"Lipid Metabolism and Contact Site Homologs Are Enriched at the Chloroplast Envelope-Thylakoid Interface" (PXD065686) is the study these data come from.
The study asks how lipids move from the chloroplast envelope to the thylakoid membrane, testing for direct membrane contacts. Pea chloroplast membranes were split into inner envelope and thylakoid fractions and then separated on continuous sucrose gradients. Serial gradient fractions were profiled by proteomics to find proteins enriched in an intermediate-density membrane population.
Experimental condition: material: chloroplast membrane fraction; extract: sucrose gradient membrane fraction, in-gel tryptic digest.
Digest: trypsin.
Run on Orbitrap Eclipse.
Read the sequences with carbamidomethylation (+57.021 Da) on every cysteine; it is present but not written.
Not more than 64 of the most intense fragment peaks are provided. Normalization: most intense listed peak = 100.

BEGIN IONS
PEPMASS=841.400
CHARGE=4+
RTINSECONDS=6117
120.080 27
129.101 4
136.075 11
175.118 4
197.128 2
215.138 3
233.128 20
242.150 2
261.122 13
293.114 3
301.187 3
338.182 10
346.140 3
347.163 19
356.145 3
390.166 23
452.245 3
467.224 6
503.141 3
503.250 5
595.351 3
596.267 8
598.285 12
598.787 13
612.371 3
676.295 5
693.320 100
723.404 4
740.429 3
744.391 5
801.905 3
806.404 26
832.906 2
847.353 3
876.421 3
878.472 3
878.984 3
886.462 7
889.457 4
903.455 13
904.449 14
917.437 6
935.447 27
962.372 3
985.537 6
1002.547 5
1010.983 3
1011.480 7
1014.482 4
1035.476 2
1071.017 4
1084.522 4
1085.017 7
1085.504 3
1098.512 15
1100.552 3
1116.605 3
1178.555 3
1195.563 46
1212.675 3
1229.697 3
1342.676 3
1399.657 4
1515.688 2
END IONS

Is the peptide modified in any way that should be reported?
Yes, oxidation on M15.

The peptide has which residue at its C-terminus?
R = arginine.

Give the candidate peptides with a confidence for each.
QKELLQYVGGIEEDM(+15.99)VDGFPYELPEEYR
Probability correct: 99%
Close rivals: none close

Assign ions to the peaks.
y1 = 175.118 | y2 = 338.182 | y3 = 467.224 | y4 = 596.267 | y5 = 693.320 | y5²⁺ = 347.163 | y6 = 806.404 | y7 = 935.447 | y8 = 1098.512 | y9 = 1195.563 | y9²⁺ = 598.285 | y11 = 1399.657 | b5 = 612.371 | b6 = 740.429 | b10 = 1116.605 | b11 = 1229.697 | b13²⁺ = 744.391 | b14²⁺ = 801.905 | b18²⁺ = 1010.983 | b19²⁺ = 1084.522 | y5-NH3 = 676.295 | y7-H2O = 917.437 | b2-H2O²⁺ = 120.080 | b5-NH3 = 595.351 | b6-NH3 = 723.404 | b7-NH3 = 886.462 | b8-NH3 = 985.537 | int. PY-CO = 233.128 | int. LQ = 242.150 | int. PY = 261.122 | int. YE = 293.114 | int. PEE = 356.145 | int. PYE = 390.166 | int. PYEL = 503.250 | immonium Y = 136.075 | y9²⁺+i = 598.787 | b18²⁺+i = 1011.480 | b19²⁺+i = 1085.017

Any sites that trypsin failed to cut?
n = 1; after K2.

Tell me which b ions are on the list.
b5, b6, b10, b11, b13, b14, b18 and b19.